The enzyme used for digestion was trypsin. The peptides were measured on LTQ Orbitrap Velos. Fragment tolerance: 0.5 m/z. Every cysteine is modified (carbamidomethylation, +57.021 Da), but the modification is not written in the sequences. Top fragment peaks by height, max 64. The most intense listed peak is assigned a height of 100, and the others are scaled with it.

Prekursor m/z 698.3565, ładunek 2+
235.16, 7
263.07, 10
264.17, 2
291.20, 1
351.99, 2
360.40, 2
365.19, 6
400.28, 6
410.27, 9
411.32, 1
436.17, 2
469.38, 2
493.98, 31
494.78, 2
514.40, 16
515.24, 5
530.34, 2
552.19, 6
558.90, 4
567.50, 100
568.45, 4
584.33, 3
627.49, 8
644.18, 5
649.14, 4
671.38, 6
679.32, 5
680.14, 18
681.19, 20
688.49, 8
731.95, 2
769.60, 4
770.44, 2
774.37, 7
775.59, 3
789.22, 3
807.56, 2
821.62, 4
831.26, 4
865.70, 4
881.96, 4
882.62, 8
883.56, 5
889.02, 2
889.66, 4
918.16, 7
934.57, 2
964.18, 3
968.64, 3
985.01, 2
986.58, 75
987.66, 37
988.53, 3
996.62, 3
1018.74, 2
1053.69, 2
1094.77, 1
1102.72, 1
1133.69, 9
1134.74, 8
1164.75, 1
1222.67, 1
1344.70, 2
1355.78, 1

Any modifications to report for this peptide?
No reportable modification.

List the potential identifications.
VYFPDFINPAGR - very likely, 85%; alternatively VYFPDFLNPAGR - long shot, 10%

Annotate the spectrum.
m/z 235.16: a(2)+
m/z 263.07: b(2)+
m/z 400.28: y(4)+
m/z 410.27: b(3)+
m/z 411.32: b(3)+ isotope
m/z 493.98: y(9)++
m/z 514.40: y(5)+
m/z 515.24: y(5)+ isotope
m/z 567.50: y(10)++
m/z 627.49: y(6)+
m/z 649.14: y(11)++
m/z 769.60: b(6)+
m/z 770.44: b(6)+ isotope
m/z 774.37: y(7)+
m/z 882.62: b(7)+
m/z 883.56: b(7)+ isotope
m/z 889.66: y(8)+
m/z 986.58: y(9)+
m/z 987.66: y(9)+ isotope
m/z 996.62: b(8)+
m/z 1133.69: y(10)+

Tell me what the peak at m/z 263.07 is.
The ion b(2)+ accounts for m/z 263.07: the first 2 residues (VY), charge 1+.